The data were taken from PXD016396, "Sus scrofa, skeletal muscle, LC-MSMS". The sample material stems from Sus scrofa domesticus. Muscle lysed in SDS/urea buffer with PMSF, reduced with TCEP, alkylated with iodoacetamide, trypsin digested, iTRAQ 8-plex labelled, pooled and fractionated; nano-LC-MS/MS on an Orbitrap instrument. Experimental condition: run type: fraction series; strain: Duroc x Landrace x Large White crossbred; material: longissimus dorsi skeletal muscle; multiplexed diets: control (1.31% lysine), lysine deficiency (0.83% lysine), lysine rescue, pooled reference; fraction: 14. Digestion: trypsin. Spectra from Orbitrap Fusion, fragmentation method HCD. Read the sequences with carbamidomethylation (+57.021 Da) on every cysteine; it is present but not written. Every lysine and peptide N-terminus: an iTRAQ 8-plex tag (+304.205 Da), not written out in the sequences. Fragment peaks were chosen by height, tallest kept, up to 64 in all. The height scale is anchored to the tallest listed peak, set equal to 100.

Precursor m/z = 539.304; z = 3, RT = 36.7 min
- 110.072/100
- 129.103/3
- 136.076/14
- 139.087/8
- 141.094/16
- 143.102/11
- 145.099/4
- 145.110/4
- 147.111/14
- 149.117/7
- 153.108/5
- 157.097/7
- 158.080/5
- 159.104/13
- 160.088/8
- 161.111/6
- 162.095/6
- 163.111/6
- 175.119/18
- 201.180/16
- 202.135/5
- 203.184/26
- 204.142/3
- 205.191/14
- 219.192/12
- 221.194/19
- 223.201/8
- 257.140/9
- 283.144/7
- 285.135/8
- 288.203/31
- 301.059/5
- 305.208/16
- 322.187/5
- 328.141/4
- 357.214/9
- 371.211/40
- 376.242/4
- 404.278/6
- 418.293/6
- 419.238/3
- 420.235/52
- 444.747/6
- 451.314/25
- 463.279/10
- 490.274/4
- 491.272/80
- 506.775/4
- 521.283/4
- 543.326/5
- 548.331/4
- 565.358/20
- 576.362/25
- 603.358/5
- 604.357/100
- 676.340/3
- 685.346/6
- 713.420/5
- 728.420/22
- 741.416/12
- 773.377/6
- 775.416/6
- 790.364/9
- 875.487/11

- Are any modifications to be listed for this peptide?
  No.

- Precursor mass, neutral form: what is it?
  It is 1614.890 Da, since (m/z − 1.00728) × 3 gives that value.

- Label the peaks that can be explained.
  451.314 y1 +K
565.358 y2 +N
728.420 y3 +Y
875.487 y4 +F
506.775 y5^2 +H
420.235 b1 +D
491.272 b2 +A
604.357 b3 +I
741.416 b4 +H
371.211 b4^2
444.747 b5^2 +F
548.331 y2-17
463.279 a2
576.362 a3
713.420 a4
257.140 HF-28 internal
285.135 HF internal
322.187 AIH internal
110.072 imm(H)
136.076 imm(Y)

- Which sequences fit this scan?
  1. DAIHFYNK	99%

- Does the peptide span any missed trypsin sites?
  Missed cleavages: none.